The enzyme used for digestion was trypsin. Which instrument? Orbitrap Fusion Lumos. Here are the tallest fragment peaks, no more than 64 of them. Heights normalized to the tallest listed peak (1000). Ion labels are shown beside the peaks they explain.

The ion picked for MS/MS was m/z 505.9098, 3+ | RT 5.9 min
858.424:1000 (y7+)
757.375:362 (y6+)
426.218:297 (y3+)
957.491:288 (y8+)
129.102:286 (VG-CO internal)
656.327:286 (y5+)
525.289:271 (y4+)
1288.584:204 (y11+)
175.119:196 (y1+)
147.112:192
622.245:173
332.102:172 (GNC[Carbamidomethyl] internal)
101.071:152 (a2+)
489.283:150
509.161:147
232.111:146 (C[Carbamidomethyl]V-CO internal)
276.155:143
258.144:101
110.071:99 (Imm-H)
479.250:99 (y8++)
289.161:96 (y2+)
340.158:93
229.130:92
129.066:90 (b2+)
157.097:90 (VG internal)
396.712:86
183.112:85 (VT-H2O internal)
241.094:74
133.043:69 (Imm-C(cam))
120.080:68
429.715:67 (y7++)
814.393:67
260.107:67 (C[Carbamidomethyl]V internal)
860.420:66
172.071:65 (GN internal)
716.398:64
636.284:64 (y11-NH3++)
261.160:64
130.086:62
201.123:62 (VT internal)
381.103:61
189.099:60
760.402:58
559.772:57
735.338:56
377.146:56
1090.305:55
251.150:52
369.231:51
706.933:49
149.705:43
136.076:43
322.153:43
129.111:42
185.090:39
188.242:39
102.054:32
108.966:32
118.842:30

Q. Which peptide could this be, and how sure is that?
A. GAVGNC[Carbamidomethyl]VTTMVHNR
Confidence in the match: 0.99

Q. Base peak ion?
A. Assignment for m/z 858.424: y7+, i.e. the last 7 residues (TTMVHNR), charge 1+.